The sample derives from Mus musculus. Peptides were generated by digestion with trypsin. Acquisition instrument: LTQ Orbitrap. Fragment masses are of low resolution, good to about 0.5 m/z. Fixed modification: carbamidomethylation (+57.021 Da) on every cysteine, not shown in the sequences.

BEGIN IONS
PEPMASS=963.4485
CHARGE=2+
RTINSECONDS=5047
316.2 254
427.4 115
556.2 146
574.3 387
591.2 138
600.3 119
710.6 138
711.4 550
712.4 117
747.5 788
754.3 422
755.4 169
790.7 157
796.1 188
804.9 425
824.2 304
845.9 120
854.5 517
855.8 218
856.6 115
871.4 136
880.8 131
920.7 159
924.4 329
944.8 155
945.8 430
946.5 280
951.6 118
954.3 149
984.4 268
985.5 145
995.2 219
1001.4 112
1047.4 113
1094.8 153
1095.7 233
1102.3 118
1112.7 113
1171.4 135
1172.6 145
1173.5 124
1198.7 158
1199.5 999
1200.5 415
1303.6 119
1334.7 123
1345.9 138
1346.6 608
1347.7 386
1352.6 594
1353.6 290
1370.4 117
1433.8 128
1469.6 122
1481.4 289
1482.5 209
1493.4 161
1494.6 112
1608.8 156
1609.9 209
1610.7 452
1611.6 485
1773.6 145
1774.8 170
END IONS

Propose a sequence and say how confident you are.
* AFVDFFSQCLHEEYK[+6.0201] | confident, 99%

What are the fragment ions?
316.2 y2, 574.3 y4, 600.3 y9(2+), 711.4 y5, 712.4 y5 13C, 747.5 y11(2+), 804.9 y12(2+), 824.2 y6, 854.5 y13(2+), 924.4 b8-H2O, 954.3 parent-H2O(2+), 984.4 y7, 985.5 y7 13C, 1199.5 y9, 1200.5 y9 13C, 1334.7 b11-H2O, 1346.6 y10, 1347.7 y10 13C, 1352.6 b11, 1353.6 b11 13C, 1608.8 y12, 1610.7 b13, 1611.6 b13 13C, 1773.6 b14, 1774.8 b14 13C